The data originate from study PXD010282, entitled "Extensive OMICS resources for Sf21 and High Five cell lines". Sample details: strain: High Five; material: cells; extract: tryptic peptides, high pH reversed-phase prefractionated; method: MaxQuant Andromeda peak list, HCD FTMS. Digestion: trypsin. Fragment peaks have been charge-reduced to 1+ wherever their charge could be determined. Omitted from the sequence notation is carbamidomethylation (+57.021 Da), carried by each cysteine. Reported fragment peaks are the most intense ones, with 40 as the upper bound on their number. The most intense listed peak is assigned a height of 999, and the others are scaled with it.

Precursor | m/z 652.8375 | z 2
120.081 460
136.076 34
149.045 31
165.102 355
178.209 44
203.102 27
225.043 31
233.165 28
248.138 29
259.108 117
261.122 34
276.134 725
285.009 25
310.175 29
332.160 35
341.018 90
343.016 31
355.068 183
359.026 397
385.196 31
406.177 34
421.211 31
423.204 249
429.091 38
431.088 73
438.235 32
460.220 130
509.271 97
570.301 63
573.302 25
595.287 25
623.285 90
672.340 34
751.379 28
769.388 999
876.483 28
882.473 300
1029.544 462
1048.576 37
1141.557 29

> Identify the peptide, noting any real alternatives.
FQFLPYAQYK
How sure: near certain
Other contenders: nothing close

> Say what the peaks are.
- F immonium, 120.08
- Y immonium, 136.08
- a2, 248.14
- b2-NH3, 259.11
- int(PY), 261.12
- b2, 276.13
- y2, 310.18
- int(PYA), 332.16
- y6++, 385.20
- b3-NH3, 406.18
- y3-NH3, 421.21
- b3, 423.20
- y3, 438.24
- int(PYAQ), 460.22
- y4, 509.27
- int(PYAQY), 623.29
- y5, 672.34
- y6, 769.39
- y7, 882.47
- y8, 1029.54